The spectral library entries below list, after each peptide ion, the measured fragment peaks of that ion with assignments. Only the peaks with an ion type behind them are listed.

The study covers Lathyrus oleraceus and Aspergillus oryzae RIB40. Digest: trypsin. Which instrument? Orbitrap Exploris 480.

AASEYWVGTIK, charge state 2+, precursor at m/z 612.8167
129.103	144 [y1-H2O]
130.087	124 [y1-NH3]
136.076	357 [imm Y]
141.067	76 [int AS-H2O]
143.082	1000 [b2]
147.114	342 [y1]
159.077	89 [int AS]
159.092	477 [imm W]
189.087	287 [int SE-CO]
199.072	163 [int SE-H2O]
212.104	194 [b3-H2O]
217.081	499 [int SE]
230.113	278 [b3]
260.197	139 [y2]
322.153	76 [int YW-CO]
341.145	219 [b4-H2O]
350.149	97 [int YW]
359.153	60 [b4]
361.245	83 [y3]
362.133	92 [int SEY-H2O]
380.146	191 [int SEY]
400.256	110 [y4-H2O]
418.267	624 [y4]
517.334	447 [y5]
522.217	53 [b5]
533.271	68 [y9-NH3²⁺]
568.790	49 [y10-NH3²⁺]
569.297	57 [y10-NH3²⁺+i]
703.416	534 [y6]
866.480	386 [y7]
1082.558	84 [y9]
Est. probability: 99%

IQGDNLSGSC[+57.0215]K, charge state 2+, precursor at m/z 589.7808
242.151	226 [b2]
307.142	146 [y2]
451.196	254 [y4]
524.234	262 [y10-H2O²⁺]
524.729	182 [y10-NH3²⁺]
538.232	322 [y5]
765.355	158 [y7]
937.406	1000 [y9]
1048.438	183 [y10-NH3]
Est. probability: 90%

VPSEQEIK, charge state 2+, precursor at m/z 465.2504
129.103	163 [y1-H2O]
130.087	94 [y1-NH3]
147.113	146 [y1]
157.097	100 [int PS-CO]
167.080	10 [int PS-H2O]
169.134	95 [a2]
185.092	68 [int PS]
197.128	67 [b2]
217.082	44 [int SE]
260.197	118 [y2]
314.135	15 [int PSE]
345.140	15 [int SEQ]
389.240	19 [y3]
406.711	29 [y7-H2O²⁺]
407.205	15 [y7-NH3²⁺]
415.716	1000 [y7²⁺]
474.184	52 [int SEQE]
499.289	12 [y4-H2O]
500.269	16 [y4-NH3]
517.300	39 [y4]
571.236	132 [int PSEQE]
646.344	78 [y5]
670.305	32 [b6]
684.321	53 [int PSEQEI]
715.368	26 [y6-H2O]
733.375	474 [y6]
812.417	34 [y7-H2O]
830.427	334 [y7]
Est. probability: 99%